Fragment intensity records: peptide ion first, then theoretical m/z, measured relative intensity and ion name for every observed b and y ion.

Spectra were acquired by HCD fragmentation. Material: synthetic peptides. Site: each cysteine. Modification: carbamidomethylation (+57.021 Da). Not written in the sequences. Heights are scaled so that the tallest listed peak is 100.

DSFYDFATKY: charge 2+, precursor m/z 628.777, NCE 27
182.081 (76) = y1
203.066 (76) = b2
310.176 (88) = y2
315.168 (1) = y5++
350.135 (40) = b3
411.224 (41) = y3
454.213 (5) = y7++
482.261 (32) = y4
513.198 (9) = b4
527.748 (27) = y8++
538.240 (1) = b9++
571.264 (1) = y9++
628.225 (6) = b5
629.329 (38) = y5
744.356 (75) = y6
775.293 (5) = b6
846.330 (6) = b7
907.420 (100) = y7
947.378 (7) = b8
1054.488 (38) = y8
1075.473 (1) = b9
1141.520 (1) = y9

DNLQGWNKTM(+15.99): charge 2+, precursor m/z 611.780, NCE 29
166.053 (22) = y1
230.077 (100) = b2
267.101 (17) = y2
343.161 (41) = b3
348.163 (1) = y5++
395.196 (17) = y3
440.703 (6) = y7++
471.220 (7) = b4
497.245 (10) = y8++
509.239 (31) = y4
528.241 (6) = b5
529.257 (1) = b9++
554.266 (2) = y9++
695.318 (16) = y5
714.321 (2) = b6
752.340 (93) = y6
828.363 (1) = b7
880.398 (22) = y7
956.458 (1) = b8
993.482 (5) = y8
1057.506 (6) = b9

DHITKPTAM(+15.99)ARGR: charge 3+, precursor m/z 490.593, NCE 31
175.119 (1) = y1
253.093 (100) = b2
366.177 (30) = b3
438.229 (30) = y8++
467.225 (5) = b4
502.277 (15) = y9++
552.801 (91) = y10++
595.320 (2) = b5
609.343 (76) = y11++
875.452 (2) = y8